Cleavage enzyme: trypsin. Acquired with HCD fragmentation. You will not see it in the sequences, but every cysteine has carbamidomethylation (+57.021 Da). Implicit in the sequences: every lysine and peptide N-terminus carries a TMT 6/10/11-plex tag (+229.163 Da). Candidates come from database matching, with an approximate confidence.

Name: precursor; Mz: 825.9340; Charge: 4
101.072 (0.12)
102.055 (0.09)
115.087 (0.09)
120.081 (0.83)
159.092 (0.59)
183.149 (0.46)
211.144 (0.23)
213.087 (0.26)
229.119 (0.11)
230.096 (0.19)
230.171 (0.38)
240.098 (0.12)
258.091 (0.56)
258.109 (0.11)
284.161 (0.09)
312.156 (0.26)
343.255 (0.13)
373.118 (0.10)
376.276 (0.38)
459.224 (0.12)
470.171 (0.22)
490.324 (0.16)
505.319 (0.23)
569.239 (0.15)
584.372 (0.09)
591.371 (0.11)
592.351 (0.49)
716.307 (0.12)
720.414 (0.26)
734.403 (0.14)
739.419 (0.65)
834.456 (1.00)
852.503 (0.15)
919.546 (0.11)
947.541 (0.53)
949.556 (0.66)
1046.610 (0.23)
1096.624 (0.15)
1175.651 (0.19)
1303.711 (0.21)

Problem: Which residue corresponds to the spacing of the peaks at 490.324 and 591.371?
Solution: The gap equals 101.047 and corresponds to threonine (T), which has a residue mass of 101.048.

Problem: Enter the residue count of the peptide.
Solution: Number of residues: 23.

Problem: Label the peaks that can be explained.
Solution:
| m/z | ion |
|---|---|
| 376.276 | y1 |
| 505.319 | y2 |
| 592.351 | y3 |
| 739.419 | y4 |
| 852.503 | y5 |
| 949.556 | y6 |
| 1096.624 | y7 |
| 343.255 | b1 |
| 490.324 | b2 |
| 591.371 | b3 |
| 720.414 | b4 |
| 834.456 | b5 |
| 947.541 | b6 |
| 1046.610 | b7 |
| 1175.651 | b8 |
| 1303.711 | b9 |
| 919.546 | a6 |
| 183.149 | int(PI-CO) |
| 211.144 | int(PI) |
| 213.087 | int(PD) |
| 229.119 | int(VE) |
| 230.096 | int(PC-CO) |
| 240.098 | int(EQ-H2O) |
| 258.091 | int(PC) |
| 258.109 | int(EQ) |
| 312.156 | int(PDV) |
| 373.118 | int(CPD) |
| 459.224 | int(PDVF) |
| 470.171 | int(PCPD) |
| 569.239 | int(PCPDV) |
| 716.307 | int(PCPDVF) |
| 101.072 | Imm-Q |
| 102.055 | Imm-E |
| 120.081 | Imm-F |
| 159.092 | Imm-W |
| 230.171 | whole tag |

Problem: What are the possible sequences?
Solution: IFTENIVEQPCPDVFWFPIFSEK 99%

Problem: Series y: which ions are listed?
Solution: y1, y2, y3, y4, y5, y6 and y7.

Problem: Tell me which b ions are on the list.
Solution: b1, b2, b3, b4, b5, b6, b7, b8 and b9.

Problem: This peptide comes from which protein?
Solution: Procollagen-lysine,2-oxoglutarate 5-dioxygenase 2 (PLOD2, O00469), residues 552 to 574.